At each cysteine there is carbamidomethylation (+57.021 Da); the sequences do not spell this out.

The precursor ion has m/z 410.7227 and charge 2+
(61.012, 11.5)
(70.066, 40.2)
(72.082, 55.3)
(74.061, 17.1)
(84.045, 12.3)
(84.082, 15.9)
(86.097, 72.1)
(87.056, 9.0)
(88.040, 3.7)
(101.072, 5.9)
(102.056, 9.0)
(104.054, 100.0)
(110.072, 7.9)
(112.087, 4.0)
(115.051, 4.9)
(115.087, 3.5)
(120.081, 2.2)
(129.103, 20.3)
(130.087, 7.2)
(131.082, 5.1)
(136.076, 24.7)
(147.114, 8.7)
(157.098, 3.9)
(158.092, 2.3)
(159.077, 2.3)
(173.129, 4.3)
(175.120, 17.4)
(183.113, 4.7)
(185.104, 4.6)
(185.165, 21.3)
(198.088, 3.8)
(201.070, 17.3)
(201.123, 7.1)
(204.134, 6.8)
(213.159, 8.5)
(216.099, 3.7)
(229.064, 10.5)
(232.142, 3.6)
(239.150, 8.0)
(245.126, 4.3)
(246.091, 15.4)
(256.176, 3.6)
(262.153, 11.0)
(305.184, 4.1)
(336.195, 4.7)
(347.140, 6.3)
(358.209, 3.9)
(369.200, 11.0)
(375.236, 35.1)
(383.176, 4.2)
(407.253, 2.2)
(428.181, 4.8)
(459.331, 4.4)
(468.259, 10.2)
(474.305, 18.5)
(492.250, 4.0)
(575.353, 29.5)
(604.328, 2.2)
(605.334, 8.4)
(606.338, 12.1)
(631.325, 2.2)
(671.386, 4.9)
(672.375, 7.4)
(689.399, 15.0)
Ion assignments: 175.120 is y1 +R | 262.153 is y2 +S | 375.236 is y3 +L | 474.305 is y4 +V | 575.353 is y5 +T | 689.399 is y6 +N | 246.091 is b2 +MN | 347.140 is b3 +T | 158.092 is y1-NH3 | 245.126 is y2-NH3 | 358.209 is y3-NH3 | 671.386 is y6-H2O | 672.375 is y6-NH3 | 336.195 is y6-H2O^2 | 229.064 is b2-NH3 | 173.129 is internal TV-CO | 183.113 is internal TV-H2O | 185.165 is internal VL-CO | 198.088 is internal NT-H2O | 201.123 is internal TV | 213.159 is internal VL | 216.099 is internal NT | 72.082 is Imm-V | 74.061 is Imm-T | 86.097 is Imm-L/I | 87.056 is Imm-N | 104.054 is Imm-M | 112.087 is Imm-R-NH3
Suggested sequence: MNTVLSR [0.99]
Mods: none
Monoisotopic mass: 819.4273 Da
Precursor error: +4.4 ppm
Share of listed intensity explained: 62%
Bond coverage: 6 of 6
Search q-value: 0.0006
Taxon: Mus musculus

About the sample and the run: Sampled organism(s): Mus musculus. Sample conditions: strain: F9; tumor type: teratocarcinoma; extract: membrane-enriched fraction. The digest was prepared with trypsin. Run on Q Exactive, fragmented with HCD.